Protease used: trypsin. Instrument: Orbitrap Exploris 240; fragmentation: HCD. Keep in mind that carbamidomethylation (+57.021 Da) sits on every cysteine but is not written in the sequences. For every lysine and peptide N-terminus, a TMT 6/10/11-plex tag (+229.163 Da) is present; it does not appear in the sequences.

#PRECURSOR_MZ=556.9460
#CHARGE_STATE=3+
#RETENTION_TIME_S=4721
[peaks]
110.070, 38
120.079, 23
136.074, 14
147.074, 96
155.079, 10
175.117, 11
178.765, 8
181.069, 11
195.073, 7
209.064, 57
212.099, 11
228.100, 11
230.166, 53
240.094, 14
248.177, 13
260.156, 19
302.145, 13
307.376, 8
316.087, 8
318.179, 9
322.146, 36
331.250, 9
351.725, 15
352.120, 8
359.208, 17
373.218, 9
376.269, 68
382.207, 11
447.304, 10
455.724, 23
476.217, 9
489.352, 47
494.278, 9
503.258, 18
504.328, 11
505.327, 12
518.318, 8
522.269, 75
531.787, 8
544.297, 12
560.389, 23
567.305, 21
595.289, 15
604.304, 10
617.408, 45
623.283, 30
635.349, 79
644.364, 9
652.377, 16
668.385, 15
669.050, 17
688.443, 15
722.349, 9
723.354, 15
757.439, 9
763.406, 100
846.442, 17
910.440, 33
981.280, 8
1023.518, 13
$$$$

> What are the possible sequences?
EYLQM[+15.9949]LQNGSLQ (99%)

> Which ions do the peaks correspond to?
imm(Y) 136.074 | y1 147.074 | whole tag 230.166 | y2 260.156 | b1 359.208 | a2 494.278 | b2 522.269 | b3 635.349 | b4 763.406 | b5-CH4SO 846.442 | b5 910.440 | b6 1023.518

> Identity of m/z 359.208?
m/z 359.208 represents b1, namely the first residue (E), charge 1+.

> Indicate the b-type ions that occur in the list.
b1, b2, b3, b4, b5 and b6.